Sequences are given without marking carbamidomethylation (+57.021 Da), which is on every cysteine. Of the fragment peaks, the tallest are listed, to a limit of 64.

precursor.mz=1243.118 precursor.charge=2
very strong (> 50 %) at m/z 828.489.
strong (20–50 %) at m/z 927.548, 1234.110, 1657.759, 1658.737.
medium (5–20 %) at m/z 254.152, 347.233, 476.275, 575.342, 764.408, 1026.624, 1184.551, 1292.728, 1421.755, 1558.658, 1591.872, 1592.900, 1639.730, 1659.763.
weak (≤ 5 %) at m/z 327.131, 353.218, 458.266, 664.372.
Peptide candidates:
1. ENTEGEYAGLEHEVVPGVVESLK - 90%
Theoretical neutral mass: 2484.2020 Da; Matched intensity: 83%; Backbone bonds with an ion: 9 of 22; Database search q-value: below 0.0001; Observed mass: 2484.221 Da; Residues whose order the peaks leave open: E1-A8, G9-L10, H12-E13, P16-V18, S21-K23
Fragment ions:
347.233 y3+
476.275 y4+
575.342 y5+
828.489 y8+
927.548 y9+
1026.624 y10+
1292.728 y12+
1421.755 y13+
1591.872 y15+
1558.658 b14+
1657.759 b15+
458.266 y4-H2O+
327.131 b3-H2O+
1639.730 b15-H2O+
1234.110 prec-H2O++
254.152 internal-VPG
353.218 internal-VVPG

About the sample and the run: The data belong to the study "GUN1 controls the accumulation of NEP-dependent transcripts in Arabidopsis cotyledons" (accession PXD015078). The sample originates from Arabidopsis thaliana. Sample conditions: strain: Col-0; genotype: wild type; material: seedlings (cotyledons); treatment: lincomycin; time: 6 days after sowing; extract: soluble protein fraction. Protein digestion was performed with trypsin. Instrument for these spectra: Q Exactive.